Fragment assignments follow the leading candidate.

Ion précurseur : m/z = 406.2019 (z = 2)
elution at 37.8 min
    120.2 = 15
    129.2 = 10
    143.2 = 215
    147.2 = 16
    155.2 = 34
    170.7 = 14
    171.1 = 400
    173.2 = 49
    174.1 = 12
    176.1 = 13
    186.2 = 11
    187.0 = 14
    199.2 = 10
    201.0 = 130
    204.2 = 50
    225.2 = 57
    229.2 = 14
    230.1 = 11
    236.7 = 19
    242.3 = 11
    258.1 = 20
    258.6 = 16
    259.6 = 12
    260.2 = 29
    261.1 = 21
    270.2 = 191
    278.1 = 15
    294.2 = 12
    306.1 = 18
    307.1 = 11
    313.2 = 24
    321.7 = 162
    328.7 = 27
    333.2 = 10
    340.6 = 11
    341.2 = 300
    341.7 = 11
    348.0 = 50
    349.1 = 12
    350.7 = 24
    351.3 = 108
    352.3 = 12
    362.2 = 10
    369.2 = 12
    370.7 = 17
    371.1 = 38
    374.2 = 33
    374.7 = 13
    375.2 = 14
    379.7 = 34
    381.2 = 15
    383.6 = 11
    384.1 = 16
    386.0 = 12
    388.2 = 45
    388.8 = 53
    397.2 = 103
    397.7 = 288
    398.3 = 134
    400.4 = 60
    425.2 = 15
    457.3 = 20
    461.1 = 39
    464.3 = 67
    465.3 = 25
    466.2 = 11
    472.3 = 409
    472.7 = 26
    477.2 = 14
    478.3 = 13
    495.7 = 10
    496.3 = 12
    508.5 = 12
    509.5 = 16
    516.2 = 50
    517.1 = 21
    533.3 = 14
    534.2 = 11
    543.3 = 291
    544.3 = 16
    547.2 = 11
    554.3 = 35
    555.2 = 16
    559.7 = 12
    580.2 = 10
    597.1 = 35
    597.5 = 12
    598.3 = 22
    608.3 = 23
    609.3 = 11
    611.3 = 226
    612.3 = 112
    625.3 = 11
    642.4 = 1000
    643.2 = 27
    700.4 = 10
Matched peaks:
mz,ion
611.3,y5
201.0,b2
612.3,y5 iso1
351.3,y3
397.2,p-H2O++
464.3,y4
348.0,b3
204.2,y2
173.2,a2
461.1,b4
465.3,y4 iso1
608.3,b5
352.3,y3 iso1
609.3,b5 iso1
Ranked matches:
1) AEM(+15.99)IFGK, 99%
PTMs: oxidation on M3
Chemical formula: C36H58N8O11S
Error: -6.6 ppm
Explained intensity: 17%
Backbone bonds with an ion: 4 of 6
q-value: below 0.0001
From protein: 60S acidic ribosomal protein P0 (AB1Y20_015062, A0AB34JZA0)
Residues: 48-54
Protein's organism: Prymnesium parvum
Order taken from the database: A1-E2, G6-K7

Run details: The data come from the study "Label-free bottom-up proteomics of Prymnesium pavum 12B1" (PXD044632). Species sampled: Prymnesium parvum. Sample conditions: strain: 12B1; material: lyophilized cell pellet; extract: tryptic peptides (urea/SDS lysate). Digestion protease: trypsin. Mass spectrometer Orbitrap Fusion, fragmentation CID. Expect fragment mass errors of up to 0.5 m/z.